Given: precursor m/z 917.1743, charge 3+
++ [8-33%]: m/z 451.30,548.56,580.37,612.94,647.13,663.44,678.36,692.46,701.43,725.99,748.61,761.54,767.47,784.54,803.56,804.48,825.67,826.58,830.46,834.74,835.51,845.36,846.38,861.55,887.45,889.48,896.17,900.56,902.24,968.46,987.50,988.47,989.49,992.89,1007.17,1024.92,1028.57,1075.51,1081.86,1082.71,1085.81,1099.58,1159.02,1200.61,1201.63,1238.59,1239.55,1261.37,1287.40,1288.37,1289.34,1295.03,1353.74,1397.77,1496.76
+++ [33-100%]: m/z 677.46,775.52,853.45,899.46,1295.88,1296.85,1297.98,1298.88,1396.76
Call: [TMTpro]-EAGTK[TMTpro]EEPVTADVINPMALR (0.99)
Chemical formula: C107[13C]14H203N27[15N]4O38S
Error: +1.2 ppm
Bonds covered: 11 of 19
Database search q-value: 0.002
Source protein: U4/U6.U5 tri-snRNP-associated protein 1 (SART1, O43290)
Position in protein: 143-162
Taxon: Homo sapiens
Order not fixed by the main ion series: A2-T4, D12-V13, N15-R20
Peaks accounted for: y6 at 701.43, y9 at 1028.57, y10 at 1099.58, y11 at 1200.61, y13 at 1396.76, y19 2+ at 1159.02, b4 at 663.44, b5 2+ at 548.56, b6 2+ at 612.94, b7 at 1353.74, b7 2+ at 677.46, b8 2+ at 725.99, b9 2+ at 775.52, b11 2+ at 861.55, b13 2+ at 968.46, y11 M+1 at 1201.63, y13 M+1 at 1397.77

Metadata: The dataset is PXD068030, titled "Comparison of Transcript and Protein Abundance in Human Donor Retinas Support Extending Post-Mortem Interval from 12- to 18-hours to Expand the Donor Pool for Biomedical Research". The sample comes from Homo sapiens. Sample conditions: material: retina (macular punch inferior to fovea); mixed in multiplex: post-mortem interval 12 h and 18 h, 7 donors; fraction: high pH fraction 23% acetonitrile. Enzymatic digestion was performed using trypsin. For these measurements the instrument was Orbitrap Eclipse and fragmentation was done by CID. MS2 resolution: low (0.5 m/z tolerance).